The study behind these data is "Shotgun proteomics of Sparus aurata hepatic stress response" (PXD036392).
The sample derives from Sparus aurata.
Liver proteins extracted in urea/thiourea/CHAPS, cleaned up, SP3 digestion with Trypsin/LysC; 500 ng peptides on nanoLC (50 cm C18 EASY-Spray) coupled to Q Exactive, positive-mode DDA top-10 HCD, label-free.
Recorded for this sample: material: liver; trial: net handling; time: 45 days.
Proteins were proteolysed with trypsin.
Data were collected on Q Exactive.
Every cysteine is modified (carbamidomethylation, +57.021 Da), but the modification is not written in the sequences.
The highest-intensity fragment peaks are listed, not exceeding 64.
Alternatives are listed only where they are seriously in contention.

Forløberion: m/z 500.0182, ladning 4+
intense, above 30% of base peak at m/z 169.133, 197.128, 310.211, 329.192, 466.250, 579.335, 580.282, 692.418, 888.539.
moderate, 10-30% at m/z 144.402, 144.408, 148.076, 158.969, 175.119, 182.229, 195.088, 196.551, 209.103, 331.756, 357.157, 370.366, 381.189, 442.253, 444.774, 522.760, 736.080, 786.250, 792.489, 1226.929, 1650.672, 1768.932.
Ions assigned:
169.13	int PV-CO
175.12	y1
197.13	int PV
209.10	int AH
310.21	int PVI
329.19	y3
357.16	int CPV
381.19	b4
444.77	y8++
466.25	y4
579.34	y5
580.28	b6
692.42	y6
888.54	y8
Leading candidate: ATAHAQAQLGCPVIIHPGR, 90%
Formula: C86H141N29O24S
Intensity explained: 70%
Bond coverage: 8 of 18
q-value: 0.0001
Protein match: N-acetyltaurine hydrolase (PTER, A0A671VWX0)
Precursor neutral mass: 1996.044 Da
Residues whose order the peaks leave open: A1-H4, A5-Q6, A7-C11, P12-V13, P17-G18